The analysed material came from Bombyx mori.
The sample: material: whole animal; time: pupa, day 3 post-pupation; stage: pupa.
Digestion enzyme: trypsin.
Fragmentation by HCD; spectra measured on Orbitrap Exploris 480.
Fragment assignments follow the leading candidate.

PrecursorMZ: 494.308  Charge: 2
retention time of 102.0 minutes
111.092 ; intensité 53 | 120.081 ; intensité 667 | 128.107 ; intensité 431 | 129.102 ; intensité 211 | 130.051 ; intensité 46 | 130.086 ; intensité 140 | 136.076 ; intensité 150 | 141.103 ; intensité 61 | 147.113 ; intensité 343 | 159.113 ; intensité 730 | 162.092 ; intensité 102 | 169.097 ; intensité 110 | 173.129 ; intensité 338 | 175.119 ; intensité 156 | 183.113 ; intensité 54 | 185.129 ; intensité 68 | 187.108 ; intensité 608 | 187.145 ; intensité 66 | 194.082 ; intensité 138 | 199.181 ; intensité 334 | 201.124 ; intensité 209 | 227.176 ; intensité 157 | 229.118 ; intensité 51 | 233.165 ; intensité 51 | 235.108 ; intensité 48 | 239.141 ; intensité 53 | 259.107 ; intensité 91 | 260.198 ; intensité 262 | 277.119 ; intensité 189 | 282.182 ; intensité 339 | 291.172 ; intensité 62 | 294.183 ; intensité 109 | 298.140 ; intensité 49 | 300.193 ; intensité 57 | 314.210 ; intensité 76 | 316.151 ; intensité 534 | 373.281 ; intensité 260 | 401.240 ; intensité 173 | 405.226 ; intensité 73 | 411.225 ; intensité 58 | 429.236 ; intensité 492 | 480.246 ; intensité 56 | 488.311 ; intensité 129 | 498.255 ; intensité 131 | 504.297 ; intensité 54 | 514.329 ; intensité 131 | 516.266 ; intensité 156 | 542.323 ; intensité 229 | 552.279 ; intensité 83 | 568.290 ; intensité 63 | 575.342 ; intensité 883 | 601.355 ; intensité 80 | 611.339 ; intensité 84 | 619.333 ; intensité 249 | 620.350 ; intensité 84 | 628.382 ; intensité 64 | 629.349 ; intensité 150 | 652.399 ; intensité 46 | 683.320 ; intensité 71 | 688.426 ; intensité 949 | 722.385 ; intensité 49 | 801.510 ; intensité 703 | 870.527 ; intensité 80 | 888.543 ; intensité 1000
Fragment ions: {"y1-H2O": 129.10, "y1-NH3": 130.09, "y1": 147.11, "a2": 159.11, "b2-H2O": 169.10, "SL-CO internal": 173.13, "SL-H2O internal": 183.11, "b2": 187.11, "LI-CO internal": 199.18, "SL internal": 201.12, "LI internal": 227.18, "DL internal": 229.12, "y2": 260.20, "b3-H2O": 282.18, "ISD-H2O internal": 298.14, "b3": 300.19, "SLI internal": 314.21, "ISD internal": 316.15, "y3": 373.28, "SLIS internal": 401.24, "LISD internal": 429.24, "y4": 488.31, "y5": 575.34, "y6": 688.43, "y7": 801.51, "y8-H2O": 870.53, "y8": 888.54}
Peptide matches:
1. VSLISDLLK | confident, 99%
Chemical formula: C45H82N10O14
Monoisotopic mass: 986.6012 Da
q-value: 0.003
Source protein: ABC-type xenobiotic transporter (A0A8R1WGM1)
Location: 520-528
Protein's organism: Bombyx mori